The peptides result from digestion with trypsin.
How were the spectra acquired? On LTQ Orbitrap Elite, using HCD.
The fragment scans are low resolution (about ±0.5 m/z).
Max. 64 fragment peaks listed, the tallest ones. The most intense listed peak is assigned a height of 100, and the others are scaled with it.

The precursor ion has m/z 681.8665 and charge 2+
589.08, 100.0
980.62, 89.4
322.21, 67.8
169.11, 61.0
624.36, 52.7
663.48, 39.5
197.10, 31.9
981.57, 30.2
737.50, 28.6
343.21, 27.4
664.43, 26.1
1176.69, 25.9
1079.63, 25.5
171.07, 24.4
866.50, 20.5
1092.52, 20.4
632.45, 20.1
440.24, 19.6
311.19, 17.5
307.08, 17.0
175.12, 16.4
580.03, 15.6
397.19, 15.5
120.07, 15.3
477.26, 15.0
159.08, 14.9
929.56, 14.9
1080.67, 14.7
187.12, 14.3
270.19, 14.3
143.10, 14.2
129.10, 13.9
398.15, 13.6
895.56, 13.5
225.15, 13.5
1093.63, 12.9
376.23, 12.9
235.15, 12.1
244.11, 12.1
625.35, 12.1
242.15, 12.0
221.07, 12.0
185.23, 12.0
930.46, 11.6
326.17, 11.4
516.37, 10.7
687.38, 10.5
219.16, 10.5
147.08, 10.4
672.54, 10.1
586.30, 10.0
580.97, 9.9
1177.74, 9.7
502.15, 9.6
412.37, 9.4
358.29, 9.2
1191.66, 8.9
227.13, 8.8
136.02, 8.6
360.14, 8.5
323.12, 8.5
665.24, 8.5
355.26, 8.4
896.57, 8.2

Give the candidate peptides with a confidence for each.
#1 VSPVNEIFTGTAK: firm

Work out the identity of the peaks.
* 120.07 = immonium F
* 129.10 = y1-H2O
* 147.08 = y1
* 159.08 = a2
* 169.11 = b2-H2O
* 187.12 = b2
* 355.26 = a4
* 358.29 = y4-H2O
* 376.23 = y4
* 477.26 = y5
* 589.08 = y11²⁺
* 624.36 = y6
* 625.35 = y6 13C
* 632.45 = y12²⁺
* 737.50 = y7
* 866.50 = y8
* 980.62 = y9
* 981.57 = y9 13C
* 1079.63 = y10
* 1080.67 = y10 13C
* 1176.69 = y11
* 1177.74 = y11 13C